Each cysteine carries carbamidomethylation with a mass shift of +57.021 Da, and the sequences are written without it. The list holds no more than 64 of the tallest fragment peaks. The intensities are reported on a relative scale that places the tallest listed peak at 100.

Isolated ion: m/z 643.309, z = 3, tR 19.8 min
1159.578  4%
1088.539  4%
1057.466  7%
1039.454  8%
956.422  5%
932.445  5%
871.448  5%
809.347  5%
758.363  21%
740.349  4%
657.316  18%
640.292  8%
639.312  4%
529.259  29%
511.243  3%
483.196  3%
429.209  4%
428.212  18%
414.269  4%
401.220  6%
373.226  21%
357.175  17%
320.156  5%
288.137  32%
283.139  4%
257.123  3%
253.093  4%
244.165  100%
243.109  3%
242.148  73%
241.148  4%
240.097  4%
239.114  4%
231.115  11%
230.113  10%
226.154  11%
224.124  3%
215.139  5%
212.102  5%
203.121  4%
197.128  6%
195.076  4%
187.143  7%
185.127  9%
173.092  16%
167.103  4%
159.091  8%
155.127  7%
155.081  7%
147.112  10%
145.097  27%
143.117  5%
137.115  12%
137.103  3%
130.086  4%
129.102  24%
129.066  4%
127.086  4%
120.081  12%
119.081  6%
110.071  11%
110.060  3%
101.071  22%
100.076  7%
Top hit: ATQQQHDFTLTQTADGR[+10.0083], probability 99%
Mods: a heavy SILAC label on R17
Calculated monoisotopic mass: 1926.9059 Da
Bonds covered: 12 of 16
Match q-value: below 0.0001
Protein match: DNA-dependent protein kinase catalytic subunit (PRKDC, P78527)
Species: Homo sapiens
Fragment assignments:
| m/z | ion |
|---|---|
| 242.148 | y2 |
| 529.259 | y5 |
| 145.097 | a2 |
| 101.071 | imm Q |
| 758.363 | y7 |
| 657.316 | y6 |
| 428.212 | y4 |
| 357.175 | y3 |
| 173.092 | b2 |
| 120.081 | imm F |
| 110.071 | imm H |
| 230.113 | int TQ |
| 185.127 | y1 |
| 1039.454 | b9-H2O |
| 640.292 | y6-NH3 |
| 155.081 | b2-H2O |
| 1057.466 | b9 |
| 187.143 | int TL-CO |
| 197.128 | int TL-H2O |
| 871.448 | y8 |
| 320.156 | y6-H2O^2 |
| 215.139 | int TL |
| 809.347 | b7 |
| 956.422 | b8 |
| 212.102 | int TQ-H2O |
| 429.209 | b4 |
| 283.139 | b3-H2O |
| 740.349 | y7-H2O |
| 639.312 | y6-H2O |
| 253.093 | int HD |
| 257.123 | int QQ |

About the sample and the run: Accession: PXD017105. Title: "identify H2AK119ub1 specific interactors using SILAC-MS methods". The sample material stems from Homo sapiens. Sample conditions: strain: HEK293T; material: nuclear extract pull-down; extract: mononucleosome pull-down, in-gel digest; bait: H2AK119ub1 mononucleosome and unmodified H2A mononucleosome mixed. Cleavage enzyme: trypsin. How were the spectra acquired? On Q Exactive, using HCD.